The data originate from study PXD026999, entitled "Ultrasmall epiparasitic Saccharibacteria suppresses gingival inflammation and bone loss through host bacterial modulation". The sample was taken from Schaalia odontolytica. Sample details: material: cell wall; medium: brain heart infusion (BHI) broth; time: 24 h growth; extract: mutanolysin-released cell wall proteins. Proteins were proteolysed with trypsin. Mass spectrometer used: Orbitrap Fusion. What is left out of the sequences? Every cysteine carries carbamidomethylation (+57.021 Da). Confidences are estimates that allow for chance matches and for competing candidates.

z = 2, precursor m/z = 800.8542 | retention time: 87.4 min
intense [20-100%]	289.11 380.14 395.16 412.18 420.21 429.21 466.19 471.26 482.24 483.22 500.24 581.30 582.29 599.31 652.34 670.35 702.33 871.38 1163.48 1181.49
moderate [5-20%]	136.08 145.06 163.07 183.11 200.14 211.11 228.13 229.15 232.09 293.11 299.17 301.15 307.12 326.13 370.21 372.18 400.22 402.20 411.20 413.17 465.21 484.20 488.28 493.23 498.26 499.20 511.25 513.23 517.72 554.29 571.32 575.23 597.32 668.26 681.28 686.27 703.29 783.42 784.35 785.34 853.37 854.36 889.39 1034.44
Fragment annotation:
b9-H2O: 871.38
y4-H2O: 289.11
b11-H2O: 1163.48
b5-H2O: 483.22
b11: 1181.49
b4-H2O: 412.18
SYE internal: 380.14
y5: 420.21
y2: 163.07
b7: 703.29
y2-H2O: 145.06
b8-NH3: 785.34
imm. Y: 136.08
y4: 307.12
y3-H2O: 232.09
b8-H2O: 784.35
b9: 889.39
b7-NH3: 686.27
b4-NH3: 413.17
y5-H2O: 402.20
b5-NH3: 484.20
a2: 200.14
b10-H2O: 1034.44
b2-NH3: 211.11
b2: 228.13
b3-NH3: 326.13
Putative IDs:
1. QVDSASDVSYEIGSGS | probable, 90%
Modified residues: none | Calculated monoisotopic mass: 1599.6900 Da | Mass error: +2.4 ppm | Share of listed intensity explained: 40% | Source protein: Trigger factor (tig, A0A2I1HZC6) | Position in protein: 183-198 | Species: Schaalia odontolytica | Measured neutral mass: 1599.694 Da | Stretches of unproven order: Q1-V2, D3-D7, V8-S9, Y10-E11, G13-S14, G15-S16